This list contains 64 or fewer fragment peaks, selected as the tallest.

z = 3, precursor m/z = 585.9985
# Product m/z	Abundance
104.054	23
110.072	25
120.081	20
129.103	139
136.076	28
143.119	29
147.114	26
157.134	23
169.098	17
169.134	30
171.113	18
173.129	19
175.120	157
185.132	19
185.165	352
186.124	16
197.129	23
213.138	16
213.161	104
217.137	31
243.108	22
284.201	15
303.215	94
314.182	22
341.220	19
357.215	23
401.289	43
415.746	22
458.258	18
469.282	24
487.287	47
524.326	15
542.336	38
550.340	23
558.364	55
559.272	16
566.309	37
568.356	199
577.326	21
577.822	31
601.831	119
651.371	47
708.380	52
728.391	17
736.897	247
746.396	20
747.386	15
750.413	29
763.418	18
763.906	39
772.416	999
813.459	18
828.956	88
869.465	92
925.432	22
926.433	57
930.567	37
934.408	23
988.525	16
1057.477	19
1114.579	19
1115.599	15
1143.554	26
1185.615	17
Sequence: VIAGNVATAEGTRDLIR, 0.99
Monoisotopic mass: 1754.9639 Da | Cleavages seen: 10 of 16 | Observed mass: 1754.974 Da | Specificity: one end was not made by the enzyme
Fragment ions: 175.12 y1 +R; 401.29 y3 +LI; 415.75 y7 2+; 566.31 y10 2+ +TAE; 601.83 y11 2+ +A; 651.37 y12 2+ +V; 708.38 y13 2+ +N; 736.90 y14 2+ +G; 772.42 y15 2+ +A; 828.96 y16 2+ +I; 213.16 b2 +VI; 284.20 b3 +A; 341.22 b4 +G; 813.46 y7-NH3; 1114.58 y10-NH3; 1185.62 y11-NH3; 728.39 y14-NH3 2+; 763.42 y15-H2O 2+; 763.91 y15-NH3 2+; 185.17 a2; 143.12 int. VA-CO; 171.11 int. VA; 243.11 int. AGN

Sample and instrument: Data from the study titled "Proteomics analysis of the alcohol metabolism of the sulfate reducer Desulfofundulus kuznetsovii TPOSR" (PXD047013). Sample from Desulfofundulus sp. TPOSR. Cleaved with trypsin. Run on Orbitrap Exploris 480, fragmented with HCD.